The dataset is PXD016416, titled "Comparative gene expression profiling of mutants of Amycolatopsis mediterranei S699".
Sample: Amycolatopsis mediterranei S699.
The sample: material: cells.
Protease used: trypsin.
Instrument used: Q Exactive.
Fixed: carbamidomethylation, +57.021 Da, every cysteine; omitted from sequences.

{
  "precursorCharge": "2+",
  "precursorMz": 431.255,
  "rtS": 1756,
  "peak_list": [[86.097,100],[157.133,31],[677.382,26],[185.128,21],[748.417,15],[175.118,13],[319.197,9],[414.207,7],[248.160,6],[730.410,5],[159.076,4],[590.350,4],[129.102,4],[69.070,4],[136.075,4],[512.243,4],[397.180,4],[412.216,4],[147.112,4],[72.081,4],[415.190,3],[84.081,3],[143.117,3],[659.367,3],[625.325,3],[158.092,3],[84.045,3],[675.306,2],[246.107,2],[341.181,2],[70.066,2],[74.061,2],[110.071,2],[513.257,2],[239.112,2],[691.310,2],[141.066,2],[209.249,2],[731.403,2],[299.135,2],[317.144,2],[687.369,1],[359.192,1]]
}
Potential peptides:
1. IASGTIATK: 0.99
Formula: C37H68N10O13; Theoretical neutral mass: 860.4967 Da; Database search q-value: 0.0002; Protein: Lipopolysaccharide biosynthesis protein RfbH (RAM_03260, A0A9R0U623); Precursor neutral mass: 860.495 Da; Residues whose order the peaks leave open: G4-I6
What each peak is:
y1: 147.112
y2: 248.160
y3: 319.197
y6: 590.350
y7: 677.382
y8: 748.417
b2: 185.128
y1-18: 129.102
y7-18: 659.367
y8-18: 730.410
b5-18: 412.216
a2: 157.133
AS-18 internal: 141.066
AS internal: 159.076
SGT internal: 246.107
ASGT internal: 317.144
SGTI internal: 359.192
imm. T: 74.061
imm. K-17: 84.081
imm. L/I: 86.097